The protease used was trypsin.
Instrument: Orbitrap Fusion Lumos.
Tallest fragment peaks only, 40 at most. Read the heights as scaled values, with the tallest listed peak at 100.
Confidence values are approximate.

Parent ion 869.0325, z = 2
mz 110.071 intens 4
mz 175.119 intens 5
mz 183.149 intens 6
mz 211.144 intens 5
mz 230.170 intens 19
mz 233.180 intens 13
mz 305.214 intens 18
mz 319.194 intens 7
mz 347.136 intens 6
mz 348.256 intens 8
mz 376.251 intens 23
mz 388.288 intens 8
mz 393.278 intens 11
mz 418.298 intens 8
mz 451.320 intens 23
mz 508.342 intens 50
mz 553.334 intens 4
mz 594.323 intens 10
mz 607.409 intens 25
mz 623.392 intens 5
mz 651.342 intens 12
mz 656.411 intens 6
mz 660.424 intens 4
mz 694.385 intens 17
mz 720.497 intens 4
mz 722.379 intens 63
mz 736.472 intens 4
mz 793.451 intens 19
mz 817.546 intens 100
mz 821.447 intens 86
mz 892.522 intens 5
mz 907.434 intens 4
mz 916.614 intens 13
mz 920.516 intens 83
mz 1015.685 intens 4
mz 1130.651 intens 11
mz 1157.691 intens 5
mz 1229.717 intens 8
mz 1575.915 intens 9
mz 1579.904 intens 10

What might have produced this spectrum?
- [+304.2071]-AW[+31.9898]GAVVPLVGK[+304.2071] (prob. 0.90)

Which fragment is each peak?
183.15	int PL-CO
211.14	int PL
305.21	whole tag
347.14	int W[+31.9898]GA
348.26	a1
376.25	b1
451.32	y1
508.34	y2
594.32	b2
607.41	y3
651.34	b3
694.39	a4
720.50	y4
722.38	b4
793.45	a5
817.55	y5
821.45	b5
892.52	a6
916.61	y6
920.52	b6
1015.69	y7
1130.65	b8
1229.72	b9

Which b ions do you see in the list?
b1, b2, b3, b4, b5, b6, b8 and b9.

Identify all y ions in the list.
y1, y2, y3, y4, y5, y6 and y7.